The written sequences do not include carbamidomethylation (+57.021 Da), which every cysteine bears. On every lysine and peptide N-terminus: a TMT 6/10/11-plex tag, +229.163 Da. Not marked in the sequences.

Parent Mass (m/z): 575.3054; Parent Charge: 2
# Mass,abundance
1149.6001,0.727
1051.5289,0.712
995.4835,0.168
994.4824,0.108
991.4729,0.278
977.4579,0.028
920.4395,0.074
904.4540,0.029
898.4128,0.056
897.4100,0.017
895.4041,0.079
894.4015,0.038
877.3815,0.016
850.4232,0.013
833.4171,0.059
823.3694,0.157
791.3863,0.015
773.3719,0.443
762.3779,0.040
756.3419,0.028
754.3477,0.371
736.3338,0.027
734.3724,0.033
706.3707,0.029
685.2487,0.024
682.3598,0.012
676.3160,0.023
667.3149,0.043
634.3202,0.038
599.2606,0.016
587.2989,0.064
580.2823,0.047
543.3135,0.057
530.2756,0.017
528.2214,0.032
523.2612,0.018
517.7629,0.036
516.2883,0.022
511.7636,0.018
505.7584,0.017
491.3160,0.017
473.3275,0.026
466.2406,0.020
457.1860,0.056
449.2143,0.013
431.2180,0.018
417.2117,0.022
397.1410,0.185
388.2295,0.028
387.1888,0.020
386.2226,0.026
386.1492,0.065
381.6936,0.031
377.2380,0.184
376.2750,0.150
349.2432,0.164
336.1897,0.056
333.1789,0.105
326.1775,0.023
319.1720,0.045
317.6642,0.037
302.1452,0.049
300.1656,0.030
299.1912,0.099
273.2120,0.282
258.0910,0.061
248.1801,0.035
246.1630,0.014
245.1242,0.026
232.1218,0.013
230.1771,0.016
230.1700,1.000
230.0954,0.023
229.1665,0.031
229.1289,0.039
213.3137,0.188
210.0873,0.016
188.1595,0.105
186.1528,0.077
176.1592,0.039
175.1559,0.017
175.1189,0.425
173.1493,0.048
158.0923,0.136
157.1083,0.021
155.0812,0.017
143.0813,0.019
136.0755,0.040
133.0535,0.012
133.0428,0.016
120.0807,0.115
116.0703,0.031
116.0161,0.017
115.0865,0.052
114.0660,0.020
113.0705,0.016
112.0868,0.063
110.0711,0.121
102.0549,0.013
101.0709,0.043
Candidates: {"FPCQAAAR": "99%"}
Modified residues: only the fixed ones | Monoisotopic mass: 1148.5964 Da | Precursor mass error: -0.1 ppm | Backbone bonds with an ion: 7 of 7 | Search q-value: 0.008 | Residues the ladder does not order: none
Fragment ions:
- 101.07: imm. Q
- 112.09: imm. R-NH3
- 120.08: imm. F
- 133.04: imm. C(cam)
- 157.11: y1-H2O
- 158.09: y1-NH3
- 175.12: y1
- 229.13: y2-NH3
- 230.17: tag ion
- 300.17: y3-NH3
- 349.24: a1
- 377.24: b1
- 386.15: internal PCQ
- 387.19: y7++
- 388.23: y4
- 457.19: internal PCQA
- 516.29: y5
- 528.22: internal PCQAA
- 599.26: internal PCQAAA
- 634.32: b3
- 676.32: y6
- 756.34: y7-NH3
- 762.38: b4
- 773.37: y7
- 833.42: b5
- 904.45: b6
- 1149.60: precursor

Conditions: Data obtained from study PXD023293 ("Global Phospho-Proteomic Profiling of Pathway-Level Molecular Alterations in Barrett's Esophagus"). The sample was prepared from Homo sapiens. Conditions of this sample: material: esophageal biopsy; multiplexed: Barrett's esophagus, paired adjacent normal and non-Barrett's control biopsies. Proteins were cut into peptides with trypsin. MS instrument: Q Exactive HF-X. Processing: isotope clusters collapsed and converted to charge 1; other peaks left as measured.